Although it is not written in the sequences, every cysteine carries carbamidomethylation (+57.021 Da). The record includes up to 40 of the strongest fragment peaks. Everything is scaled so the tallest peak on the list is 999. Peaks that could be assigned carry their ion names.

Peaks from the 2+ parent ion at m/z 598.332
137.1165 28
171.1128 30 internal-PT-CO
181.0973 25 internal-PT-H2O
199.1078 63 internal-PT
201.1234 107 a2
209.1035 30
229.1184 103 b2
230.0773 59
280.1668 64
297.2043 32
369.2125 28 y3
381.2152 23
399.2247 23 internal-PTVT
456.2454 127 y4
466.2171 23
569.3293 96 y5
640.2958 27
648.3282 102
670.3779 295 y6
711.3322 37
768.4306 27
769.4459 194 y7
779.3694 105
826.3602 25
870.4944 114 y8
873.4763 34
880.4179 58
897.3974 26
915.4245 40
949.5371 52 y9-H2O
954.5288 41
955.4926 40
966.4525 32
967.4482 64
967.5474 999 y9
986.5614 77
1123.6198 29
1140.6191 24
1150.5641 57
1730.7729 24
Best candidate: VEPTVTISPSR(+10.01)
Match confidence: firm, 99%
Modified residues: a heavy SILAC label on R11 | Molecular formula: C45[13C]6H88N10[15N]4O18 | Monoisotopic mass: 1194.6484 Da | Explained intensity: 67% | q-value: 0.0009 | Neutral mass: 1194.649 Da

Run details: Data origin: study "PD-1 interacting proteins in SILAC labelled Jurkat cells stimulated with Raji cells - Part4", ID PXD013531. In terms of species, the sample is from Homo sapiens. Experimental condition: strain: Jurkat T cells with heavy-labelled Raji B cells; material: PD-1-OST affinity-purified complexes from cell lysate; extract: Strep-Tactin affinity purification. Protease: trypsin. MS used: Orbitrap Fusion Lumos. Note that fragments of known charge are reported as if singly charged.